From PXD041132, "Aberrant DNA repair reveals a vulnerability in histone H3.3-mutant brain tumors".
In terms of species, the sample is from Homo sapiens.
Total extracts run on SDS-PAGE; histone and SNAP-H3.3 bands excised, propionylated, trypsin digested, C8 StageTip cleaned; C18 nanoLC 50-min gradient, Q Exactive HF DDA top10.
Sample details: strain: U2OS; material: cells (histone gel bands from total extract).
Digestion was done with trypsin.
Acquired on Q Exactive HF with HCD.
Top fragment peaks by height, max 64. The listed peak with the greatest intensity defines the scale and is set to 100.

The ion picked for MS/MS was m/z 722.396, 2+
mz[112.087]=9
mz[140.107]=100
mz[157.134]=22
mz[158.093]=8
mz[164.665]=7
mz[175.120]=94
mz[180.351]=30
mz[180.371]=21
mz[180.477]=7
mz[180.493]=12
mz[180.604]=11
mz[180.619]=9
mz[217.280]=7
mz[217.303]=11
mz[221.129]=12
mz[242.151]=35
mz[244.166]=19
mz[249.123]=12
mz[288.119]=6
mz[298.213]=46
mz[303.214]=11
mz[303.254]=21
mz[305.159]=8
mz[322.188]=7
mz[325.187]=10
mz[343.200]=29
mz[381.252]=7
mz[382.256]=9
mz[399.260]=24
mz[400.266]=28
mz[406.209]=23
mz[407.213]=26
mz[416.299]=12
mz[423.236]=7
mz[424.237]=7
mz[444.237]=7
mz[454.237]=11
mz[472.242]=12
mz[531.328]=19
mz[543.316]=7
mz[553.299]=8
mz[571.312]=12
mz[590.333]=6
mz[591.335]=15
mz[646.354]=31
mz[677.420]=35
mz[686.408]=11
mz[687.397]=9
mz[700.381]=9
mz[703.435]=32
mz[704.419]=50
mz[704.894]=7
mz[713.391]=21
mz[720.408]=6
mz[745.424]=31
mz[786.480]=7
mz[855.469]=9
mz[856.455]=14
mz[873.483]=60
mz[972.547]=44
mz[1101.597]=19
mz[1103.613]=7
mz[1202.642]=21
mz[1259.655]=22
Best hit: K[Propionyl]GTEVQVDDIKR
Estimated confidence: 0.90
Elemental formula: C61H106N18O22; Calculated monoisotopic mass: 1442.7729 Da; Matched intensity: 45%; Organism: Homo sapiens; Precursor neutral mass: 1442.777 Da
Marked peaks:
112.087  R-NH3 immonium
157.134  a1
158.093  y1-NH3
175.120  y1
242.151  b2
288.119  int(GTE)
303.214  y2
325.187  b3-H2O
343.200  b3
416.299  y3
472.242  b4
531.328  y4
543.316  a5
553.299  b5-H2O
571.312  b5
646.354  y5
713.391  parent-H2O^2
745.424  y6
855.469  y7-H2O
856.455  y7-NH3
873.483  y7
972.547  y8
1101.597  y9
1202.642  y10
1259.655  y11